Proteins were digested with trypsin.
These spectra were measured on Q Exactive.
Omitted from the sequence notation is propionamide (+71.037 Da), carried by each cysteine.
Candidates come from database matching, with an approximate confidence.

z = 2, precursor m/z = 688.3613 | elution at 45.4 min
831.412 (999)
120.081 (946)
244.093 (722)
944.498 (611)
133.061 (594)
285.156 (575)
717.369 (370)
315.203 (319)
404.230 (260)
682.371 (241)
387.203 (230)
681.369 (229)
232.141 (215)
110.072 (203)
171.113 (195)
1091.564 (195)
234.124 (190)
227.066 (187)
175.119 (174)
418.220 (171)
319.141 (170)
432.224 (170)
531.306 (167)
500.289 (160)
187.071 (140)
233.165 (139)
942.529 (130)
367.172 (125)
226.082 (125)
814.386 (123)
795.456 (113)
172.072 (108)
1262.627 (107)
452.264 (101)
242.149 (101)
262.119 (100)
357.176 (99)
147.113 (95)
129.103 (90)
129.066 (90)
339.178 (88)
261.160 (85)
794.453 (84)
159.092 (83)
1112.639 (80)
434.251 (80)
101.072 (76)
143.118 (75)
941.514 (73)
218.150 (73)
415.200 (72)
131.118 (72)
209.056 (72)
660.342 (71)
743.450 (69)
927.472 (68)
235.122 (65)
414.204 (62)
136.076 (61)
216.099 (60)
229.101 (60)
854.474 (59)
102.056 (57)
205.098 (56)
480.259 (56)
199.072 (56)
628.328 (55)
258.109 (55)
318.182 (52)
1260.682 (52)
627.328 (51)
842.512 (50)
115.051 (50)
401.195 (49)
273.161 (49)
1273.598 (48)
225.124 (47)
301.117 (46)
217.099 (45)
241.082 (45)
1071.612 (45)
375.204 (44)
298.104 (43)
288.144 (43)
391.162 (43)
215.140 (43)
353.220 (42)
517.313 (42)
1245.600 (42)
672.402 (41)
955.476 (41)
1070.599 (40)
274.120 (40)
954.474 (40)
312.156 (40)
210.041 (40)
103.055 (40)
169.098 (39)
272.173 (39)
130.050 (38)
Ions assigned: {"102.056": "Imm-E", "120.081": "Imm-F", "143.118": "a2+", "159.092": "Imm-W", "171.113": "b2+", "172.072": "GN internal", "175.119": "y1+", "187.071": "GE internal", "232.141": "y2+", "233.165": "FI-CO internal", "234.124": "NF-CO internal", "261.160": "FI internal", "262.119": "NF internal", "285.156": "b3+", "301.117": "NGE internal", "319.141": "GNF internal", "375.204": "NFI internal", "401.195": "y3-NH3+", "404.230": "a4+", "415.200": "b4-NH3+", "418.220": "y3+", "432.224": "b4+", "531.306": "y4+", "660.342": "y5+", "717.369": "y6+", "814.386": "y7-NH3+", "831.412": "y7+", "927.472": "y8-NH3+", "944.498": "y8+", "1091.564": "y9+", "1245.600": "y11-NH3+", "1262.627": "y11+"}
Call: LGNFINGELWGR
Certainty: 99%
Calculated monoisotopic mass: 1374.7044 Da
Precursor mass error: +2.6 ppm
Bonds covered: 11 of 11
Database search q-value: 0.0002
Measured neutral mass: 1374.708 Da